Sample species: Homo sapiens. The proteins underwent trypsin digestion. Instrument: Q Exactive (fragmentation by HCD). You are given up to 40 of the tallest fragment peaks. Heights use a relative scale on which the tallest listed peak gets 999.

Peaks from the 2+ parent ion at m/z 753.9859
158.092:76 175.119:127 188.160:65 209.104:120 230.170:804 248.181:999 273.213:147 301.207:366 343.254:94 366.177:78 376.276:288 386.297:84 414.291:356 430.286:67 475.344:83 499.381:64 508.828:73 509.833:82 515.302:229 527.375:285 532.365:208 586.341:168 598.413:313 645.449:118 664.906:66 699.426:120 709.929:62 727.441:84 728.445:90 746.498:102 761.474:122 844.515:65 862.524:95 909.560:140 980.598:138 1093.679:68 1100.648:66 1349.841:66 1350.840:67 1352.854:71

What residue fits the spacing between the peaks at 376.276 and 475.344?
Subtraction gives 99.068, which matches the residue mass of valine (V) (99.068).

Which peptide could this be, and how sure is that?
(tmt)-ALLAYTLGVK(tmt) - confident

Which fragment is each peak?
{"230.170": "intact tag", "301.207": "b1", "414.291": "b2", "598.413": "b4", "376.276": "y1", "527.375": "b3", "532.365": "y3", "273.213": "a1", "909.560": "y6", "980.598": "y7", "761.474": "b5", "645.449": "y4", "746.498": "y5", "862.524": "b6", "386.297": "a2", "475.344": "y2", "1093.679": "y8", "844.515": "b6-H2O", "499.381": "a3"}

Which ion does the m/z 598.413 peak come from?
m/z 598.413, ion b4, the first 4 residues (ALLA), charge 1+.